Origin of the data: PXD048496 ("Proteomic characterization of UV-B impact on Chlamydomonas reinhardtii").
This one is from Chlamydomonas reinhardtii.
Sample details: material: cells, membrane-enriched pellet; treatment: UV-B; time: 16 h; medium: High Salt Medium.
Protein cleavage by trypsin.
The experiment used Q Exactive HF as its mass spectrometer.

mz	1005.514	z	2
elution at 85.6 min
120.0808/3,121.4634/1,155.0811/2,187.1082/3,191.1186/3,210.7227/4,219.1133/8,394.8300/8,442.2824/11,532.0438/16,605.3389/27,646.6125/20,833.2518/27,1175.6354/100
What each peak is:
120.0808 → imm(F)
187.1082 → y2
191.1186 → a2
219.1133 → b2
442.2824 → y4
605.3389 → y5
1175.6354 → y10
Candidate: AFATTDLDTLVEQYRVPA - 90%
Mods: none | Chemical formula: C90H140N22O30 | Calculated mass: 2009.0106 Da | Backbone bonds with an ion: 5 of 17 | Source protein: ATP-dependent Clp protease proteolytic subunit (CHLRE_07g331500v5, A8IH07) | Protein's organism: Chlamydomonas reinhardtii | Stretches of unproven order: A1-F2, A3-D8, T9-Q13, R15-V16, P17-A18